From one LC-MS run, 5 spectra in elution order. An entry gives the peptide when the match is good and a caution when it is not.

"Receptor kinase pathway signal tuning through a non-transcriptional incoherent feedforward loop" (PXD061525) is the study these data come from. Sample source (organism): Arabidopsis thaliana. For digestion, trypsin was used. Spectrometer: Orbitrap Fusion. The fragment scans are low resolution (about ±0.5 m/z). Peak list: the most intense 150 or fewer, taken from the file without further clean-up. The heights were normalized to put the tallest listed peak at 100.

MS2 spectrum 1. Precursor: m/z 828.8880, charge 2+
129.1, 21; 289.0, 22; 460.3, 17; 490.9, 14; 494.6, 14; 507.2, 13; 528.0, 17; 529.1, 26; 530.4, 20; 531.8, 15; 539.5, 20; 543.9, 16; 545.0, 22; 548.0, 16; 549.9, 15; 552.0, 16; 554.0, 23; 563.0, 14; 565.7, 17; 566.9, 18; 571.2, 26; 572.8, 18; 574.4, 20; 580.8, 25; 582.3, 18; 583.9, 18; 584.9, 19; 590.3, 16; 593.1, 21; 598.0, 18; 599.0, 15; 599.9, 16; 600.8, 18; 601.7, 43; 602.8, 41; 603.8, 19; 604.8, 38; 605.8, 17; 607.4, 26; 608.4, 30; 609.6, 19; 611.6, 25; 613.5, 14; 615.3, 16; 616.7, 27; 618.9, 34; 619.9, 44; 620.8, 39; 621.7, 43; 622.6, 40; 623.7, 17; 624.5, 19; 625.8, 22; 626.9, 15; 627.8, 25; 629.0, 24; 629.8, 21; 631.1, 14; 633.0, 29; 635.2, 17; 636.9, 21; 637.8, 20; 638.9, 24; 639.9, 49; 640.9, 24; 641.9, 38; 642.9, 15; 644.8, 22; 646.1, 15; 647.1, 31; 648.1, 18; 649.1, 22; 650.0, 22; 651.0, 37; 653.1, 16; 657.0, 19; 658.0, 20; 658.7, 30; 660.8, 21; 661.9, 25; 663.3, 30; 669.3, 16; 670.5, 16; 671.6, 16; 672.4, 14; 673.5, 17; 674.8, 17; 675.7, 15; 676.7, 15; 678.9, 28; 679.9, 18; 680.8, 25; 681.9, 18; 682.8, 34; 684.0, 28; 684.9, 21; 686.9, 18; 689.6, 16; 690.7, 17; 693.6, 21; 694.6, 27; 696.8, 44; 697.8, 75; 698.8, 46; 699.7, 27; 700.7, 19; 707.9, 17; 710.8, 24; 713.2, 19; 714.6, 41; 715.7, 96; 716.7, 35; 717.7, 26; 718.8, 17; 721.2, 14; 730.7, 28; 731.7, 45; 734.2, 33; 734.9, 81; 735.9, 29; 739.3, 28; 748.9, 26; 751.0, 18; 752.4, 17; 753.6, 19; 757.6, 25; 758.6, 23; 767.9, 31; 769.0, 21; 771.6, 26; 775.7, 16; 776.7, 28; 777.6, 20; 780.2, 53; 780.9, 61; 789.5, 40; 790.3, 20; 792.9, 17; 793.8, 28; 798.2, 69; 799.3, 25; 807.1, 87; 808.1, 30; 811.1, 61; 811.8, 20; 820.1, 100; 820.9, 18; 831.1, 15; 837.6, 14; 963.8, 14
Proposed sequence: unidentified

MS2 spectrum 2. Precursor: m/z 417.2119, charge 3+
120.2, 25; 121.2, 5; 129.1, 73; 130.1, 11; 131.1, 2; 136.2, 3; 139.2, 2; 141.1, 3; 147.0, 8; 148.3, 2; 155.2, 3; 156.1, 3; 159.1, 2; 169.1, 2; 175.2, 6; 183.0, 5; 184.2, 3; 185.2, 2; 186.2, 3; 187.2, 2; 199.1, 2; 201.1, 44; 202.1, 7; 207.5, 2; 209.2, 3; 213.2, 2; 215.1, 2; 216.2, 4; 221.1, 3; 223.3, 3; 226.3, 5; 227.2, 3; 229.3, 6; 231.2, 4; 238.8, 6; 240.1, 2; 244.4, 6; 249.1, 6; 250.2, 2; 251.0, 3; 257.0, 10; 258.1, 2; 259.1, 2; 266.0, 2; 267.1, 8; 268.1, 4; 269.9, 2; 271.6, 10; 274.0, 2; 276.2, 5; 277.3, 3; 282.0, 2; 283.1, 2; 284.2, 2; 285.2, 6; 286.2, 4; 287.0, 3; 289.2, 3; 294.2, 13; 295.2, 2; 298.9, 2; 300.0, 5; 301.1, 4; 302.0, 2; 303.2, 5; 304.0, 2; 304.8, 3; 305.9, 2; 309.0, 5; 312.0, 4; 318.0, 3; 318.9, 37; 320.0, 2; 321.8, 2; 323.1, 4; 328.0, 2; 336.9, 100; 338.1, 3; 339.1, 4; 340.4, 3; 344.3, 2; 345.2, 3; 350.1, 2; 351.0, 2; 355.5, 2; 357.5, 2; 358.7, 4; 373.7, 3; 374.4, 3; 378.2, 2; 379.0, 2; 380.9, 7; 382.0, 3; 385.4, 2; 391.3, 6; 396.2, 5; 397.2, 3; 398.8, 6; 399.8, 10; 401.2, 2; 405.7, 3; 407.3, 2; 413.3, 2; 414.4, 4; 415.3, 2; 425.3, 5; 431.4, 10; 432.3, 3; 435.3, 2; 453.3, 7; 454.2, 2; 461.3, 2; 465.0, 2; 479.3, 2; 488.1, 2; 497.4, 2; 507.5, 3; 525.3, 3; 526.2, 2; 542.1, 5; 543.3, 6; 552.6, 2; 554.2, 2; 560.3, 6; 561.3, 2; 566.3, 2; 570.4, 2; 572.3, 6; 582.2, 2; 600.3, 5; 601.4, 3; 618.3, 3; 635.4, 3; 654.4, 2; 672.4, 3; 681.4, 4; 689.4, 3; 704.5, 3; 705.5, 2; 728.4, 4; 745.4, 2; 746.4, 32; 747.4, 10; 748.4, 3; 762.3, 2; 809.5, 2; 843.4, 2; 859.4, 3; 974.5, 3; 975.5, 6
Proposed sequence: unassigned

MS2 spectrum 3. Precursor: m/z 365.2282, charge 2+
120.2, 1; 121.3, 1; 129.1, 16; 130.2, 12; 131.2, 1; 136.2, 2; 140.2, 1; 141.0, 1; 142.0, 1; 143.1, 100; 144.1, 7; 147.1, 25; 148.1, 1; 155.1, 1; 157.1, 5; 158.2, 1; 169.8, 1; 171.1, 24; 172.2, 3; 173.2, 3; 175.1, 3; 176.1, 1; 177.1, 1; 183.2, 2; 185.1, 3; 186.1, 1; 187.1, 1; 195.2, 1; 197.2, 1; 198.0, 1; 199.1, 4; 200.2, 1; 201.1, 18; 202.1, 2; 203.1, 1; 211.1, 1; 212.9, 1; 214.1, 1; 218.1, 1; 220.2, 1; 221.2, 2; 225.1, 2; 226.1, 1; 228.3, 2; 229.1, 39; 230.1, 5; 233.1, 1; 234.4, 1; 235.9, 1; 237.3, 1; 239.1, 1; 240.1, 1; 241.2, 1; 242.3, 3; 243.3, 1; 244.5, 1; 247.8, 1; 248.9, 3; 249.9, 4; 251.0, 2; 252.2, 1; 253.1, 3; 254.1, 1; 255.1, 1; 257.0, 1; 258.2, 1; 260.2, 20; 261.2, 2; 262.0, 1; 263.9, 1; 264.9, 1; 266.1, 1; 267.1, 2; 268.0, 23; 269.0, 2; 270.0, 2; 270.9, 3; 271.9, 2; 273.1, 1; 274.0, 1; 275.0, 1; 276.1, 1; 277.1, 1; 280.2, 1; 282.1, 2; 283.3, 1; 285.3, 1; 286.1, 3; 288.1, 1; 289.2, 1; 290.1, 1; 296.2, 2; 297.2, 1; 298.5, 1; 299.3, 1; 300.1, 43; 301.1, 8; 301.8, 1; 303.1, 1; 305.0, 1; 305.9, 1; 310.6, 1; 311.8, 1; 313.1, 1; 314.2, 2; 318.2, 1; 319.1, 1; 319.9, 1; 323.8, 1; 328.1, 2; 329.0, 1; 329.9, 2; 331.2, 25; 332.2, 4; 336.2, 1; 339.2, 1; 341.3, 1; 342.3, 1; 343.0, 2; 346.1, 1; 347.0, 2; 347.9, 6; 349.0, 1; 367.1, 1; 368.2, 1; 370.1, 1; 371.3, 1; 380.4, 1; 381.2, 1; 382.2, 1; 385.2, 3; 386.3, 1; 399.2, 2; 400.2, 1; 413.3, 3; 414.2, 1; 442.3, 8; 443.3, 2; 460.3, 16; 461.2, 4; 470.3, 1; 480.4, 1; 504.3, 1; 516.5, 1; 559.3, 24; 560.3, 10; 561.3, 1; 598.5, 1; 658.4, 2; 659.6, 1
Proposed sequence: unidentified

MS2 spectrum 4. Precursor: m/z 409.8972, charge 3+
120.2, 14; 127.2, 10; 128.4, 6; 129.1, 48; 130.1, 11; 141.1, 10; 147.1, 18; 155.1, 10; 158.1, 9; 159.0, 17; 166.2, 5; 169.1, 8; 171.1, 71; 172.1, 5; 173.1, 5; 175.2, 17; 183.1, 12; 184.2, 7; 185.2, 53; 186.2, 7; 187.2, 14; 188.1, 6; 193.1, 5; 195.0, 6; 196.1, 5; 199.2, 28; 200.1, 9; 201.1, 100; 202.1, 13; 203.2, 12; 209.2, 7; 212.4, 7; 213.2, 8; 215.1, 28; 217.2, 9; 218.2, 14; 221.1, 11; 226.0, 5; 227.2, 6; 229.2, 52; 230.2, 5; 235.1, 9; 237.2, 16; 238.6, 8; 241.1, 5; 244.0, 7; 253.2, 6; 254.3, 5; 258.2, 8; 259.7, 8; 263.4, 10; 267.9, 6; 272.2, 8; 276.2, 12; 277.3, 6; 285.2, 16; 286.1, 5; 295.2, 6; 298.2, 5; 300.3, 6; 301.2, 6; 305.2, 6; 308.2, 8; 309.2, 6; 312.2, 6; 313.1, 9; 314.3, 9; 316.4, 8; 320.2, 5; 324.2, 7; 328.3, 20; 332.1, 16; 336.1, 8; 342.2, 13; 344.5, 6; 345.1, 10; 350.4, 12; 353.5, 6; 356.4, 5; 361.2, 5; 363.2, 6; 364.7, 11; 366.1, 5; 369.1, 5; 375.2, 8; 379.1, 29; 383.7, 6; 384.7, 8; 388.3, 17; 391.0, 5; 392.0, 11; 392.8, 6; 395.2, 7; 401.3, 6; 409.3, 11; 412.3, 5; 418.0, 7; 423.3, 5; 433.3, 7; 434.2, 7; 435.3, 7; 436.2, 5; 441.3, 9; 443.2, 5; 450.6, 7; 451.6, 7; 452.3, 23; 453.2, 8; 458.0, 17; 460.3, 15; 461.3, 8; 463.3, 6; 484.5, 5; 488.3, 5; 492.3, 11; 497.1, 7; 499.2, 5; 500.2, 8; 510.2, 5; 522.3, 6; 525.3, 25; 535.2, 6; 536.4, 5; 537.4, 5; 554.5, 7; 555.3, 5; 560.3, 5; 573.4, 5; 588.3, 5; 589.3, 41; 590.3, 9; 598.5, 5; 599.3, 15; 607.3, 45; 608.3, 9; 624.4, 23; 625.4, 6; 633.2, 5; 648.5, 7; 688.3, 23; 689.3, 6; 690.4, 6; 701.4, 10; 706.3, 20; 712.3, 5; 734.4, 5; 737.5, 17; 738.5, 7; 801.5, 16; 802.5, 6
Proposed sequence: not identified

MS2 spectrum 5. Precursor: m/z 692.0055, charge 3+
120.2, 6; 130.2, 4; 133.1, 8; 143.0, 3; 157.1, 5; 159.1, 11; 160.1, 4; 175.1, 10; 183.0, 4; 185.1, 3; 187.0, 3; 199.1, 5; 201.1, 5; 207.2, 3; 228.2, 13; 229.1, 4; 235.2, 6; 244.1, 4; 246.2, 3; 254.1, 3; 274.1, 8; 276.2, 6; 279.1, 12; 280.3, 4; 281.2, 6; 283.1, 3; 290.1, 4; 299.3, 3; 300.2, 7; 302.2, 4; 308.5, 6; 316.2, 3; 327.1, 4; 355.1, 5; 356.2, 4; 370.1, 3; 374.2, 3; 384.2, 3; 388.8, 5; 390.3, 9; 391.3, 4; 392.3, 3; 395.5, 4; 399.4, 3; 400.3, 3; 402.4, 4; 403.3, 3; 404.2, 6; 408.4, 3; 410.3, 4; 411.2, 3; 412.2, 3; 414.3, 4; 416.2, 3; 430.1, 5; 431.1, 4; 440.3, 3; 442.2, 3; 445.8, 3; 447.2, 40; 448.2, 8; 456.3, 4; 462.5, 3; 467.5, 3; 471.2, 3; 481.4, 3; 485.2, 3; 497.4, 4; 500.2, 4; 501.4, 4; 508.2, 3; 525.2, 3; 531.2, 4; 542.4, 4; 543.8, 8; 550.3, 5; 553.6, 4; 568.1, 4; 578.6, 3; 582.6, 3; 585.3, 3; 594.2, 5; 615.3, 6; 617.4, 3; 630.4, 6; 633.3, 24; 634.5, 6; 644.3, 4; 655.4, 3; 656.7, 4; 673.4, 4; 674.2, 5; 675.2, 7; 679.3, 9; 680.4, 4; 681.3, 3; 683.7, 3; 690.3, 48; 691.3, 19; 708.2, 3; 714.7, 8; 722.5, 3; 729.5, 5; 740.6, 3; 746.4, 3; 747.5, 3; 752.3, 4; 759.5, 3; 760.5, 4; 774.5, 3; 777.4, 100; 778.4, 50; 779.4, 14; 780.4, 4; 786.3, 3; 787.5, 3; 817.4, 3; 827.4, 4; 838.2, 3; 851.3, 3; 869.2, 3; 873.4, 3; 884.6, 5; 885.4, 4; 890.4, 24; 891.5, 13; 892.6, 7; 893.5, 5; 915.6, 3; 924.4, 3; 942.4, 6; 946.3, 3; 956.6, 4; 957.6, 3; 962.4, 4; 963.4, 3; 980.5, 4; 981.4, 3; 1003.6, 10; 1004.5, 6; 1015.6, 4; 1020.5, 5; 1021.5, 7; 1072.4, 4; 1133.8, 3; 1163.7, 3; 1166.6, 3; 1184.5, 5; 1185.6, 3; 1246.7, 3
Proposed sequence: not identified